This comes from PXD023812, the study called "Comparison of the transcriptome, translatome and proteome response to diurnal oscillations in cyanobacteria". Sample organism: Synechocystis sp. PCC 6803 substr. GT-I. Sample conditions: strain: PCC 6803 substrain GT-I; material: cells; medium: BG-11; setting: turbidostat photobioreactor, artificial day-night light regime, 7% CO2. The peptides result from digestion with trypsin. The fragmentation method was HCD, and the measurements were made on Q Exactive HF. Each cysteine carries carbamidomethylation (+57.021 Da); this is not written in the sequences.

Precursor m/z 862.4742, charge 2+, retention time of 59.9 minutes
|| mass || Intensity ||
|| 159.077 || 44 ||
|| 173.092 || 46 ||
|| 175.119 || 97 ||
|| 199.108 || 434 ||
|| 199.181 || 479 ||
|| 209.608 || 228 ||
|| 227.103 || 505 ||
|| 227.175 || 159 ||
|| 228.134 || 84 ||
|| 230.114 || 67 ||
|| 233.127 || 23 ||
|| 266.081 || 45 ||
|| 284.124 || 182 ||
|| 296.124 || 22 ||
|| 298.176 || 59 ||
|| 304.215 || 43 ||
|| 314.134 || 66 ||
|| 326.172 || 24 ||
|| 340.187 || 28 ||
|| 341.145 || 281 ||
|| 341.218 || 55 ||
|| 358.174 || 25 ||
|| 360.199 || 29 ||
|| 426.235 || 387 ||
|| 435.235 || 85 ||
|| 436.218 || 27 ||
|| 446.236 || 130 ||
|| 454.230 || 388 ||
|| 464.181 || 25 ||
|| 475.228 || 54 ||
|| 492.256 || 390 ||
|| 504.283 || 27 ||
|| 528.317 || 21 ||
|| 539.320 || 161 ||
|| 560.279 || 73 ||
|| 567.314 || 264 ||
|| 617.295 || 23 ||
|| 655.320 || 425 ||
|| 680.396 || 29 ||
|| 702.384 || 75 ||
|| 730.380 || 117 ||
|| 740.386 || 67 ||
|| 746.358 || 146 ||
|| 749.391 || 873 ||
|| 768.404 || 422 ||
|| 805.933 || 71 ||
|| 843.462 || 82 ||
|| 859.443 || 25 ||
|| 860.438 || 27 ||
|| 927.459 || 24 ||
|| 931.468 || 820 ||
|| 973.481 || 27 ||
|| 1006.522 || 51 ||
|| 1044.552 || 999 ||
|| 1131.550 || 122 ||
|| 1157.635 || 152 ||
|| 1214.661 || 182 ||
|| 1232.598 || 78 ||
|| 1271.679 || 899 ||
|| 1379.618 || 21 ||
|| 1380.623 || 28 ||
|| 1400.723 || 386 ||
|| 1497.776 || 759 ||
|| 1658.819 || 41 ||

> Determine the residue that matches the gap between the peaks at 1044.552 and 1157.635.
gap=113.083; residue=leucine or isoleucine (L/I); residue mass=113.084

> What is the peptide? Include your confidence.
{"ILPEGGILYLYGPYR": "99%"}

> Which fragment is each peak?
y1 175.119, int PE-CO 199.108, a2 199.181, int PE 227.103, b2 227.175, int GGI 228.134, int PEG 284.124, int LPE 340.187, int PEGG 341.145, int GGIL 341.218, y3 435.235, int PEGGI 454.230, y4-NH3 475.228, y4 492.256, a6 539.320, b6 567.314, y5 655.320, b7 680.396, y13-H2O^2+ 740.386, y13^2+ 749.391, y6 768.404, y14^2+ 805.933, y7 931.468, y8 1044.552, y9 1157.635, y10 1214.661, y11 1271.679, y12 1400.723, y13 1497.776

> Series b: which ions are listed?
b2, b6 and b7.